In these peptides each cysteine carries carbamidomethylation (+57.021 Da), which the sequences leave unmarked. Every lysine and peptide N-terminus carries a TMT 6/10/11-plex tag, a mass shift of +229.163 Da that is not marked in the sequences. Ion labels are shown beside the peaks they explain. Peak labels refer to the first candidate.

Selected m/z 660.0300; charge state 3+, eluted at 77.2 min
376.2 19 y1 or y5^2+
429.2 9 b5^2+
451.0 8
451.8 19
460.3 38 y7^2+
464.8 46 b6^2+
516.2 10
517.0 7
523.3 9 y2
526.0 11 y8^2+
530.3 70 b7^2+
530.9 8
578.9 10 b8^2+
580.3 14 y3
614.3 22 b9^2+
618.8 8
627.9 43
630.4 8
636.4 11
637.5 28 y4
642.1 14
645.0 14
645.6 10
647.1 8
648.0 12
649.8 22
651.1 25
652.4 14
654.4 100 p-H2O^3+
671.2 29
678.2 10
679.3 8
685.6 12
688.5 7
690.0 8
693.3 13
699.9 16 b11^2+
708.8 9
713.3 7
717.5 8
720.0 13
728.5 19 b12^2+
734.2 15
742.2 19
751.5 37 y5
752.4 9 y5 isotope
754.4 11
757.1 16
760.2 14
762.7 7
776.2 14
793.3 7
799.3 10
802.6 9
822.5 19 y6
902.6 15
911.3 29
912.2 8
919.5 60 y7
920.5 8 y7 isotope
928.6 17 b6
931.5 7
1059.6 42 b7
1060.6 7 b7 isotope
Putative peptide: RCPTLAMPANGGFK [0.99]
Mods: only the fixed ones | Molecular formula: C81[13C]8H146N22[15N]2O22S2 | Calculated monoisotopic mass: 1977.0694 Da | Mass error: -0.6 ppm | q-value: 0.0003 | Source protein: Sushi repeat-containing protein SRPX (SRPX, P78539) | Residues whose order the peaks leave open: R1-L5, F13-K14

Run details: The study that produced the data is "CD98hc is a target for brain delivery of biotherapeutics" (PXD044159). Sample source (organism): Homo sapiens. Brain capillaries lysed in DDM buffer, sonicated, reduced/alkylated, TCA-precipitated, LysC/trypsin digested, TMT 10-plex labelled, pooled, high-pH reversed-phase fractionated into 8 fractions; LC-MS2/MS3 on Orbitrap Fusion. enzyme=trypsin. Fragmentation was carried out by CID, with Orbitrap Fusion as the instrument. Fragment m/z values are accurate only to about 0.5.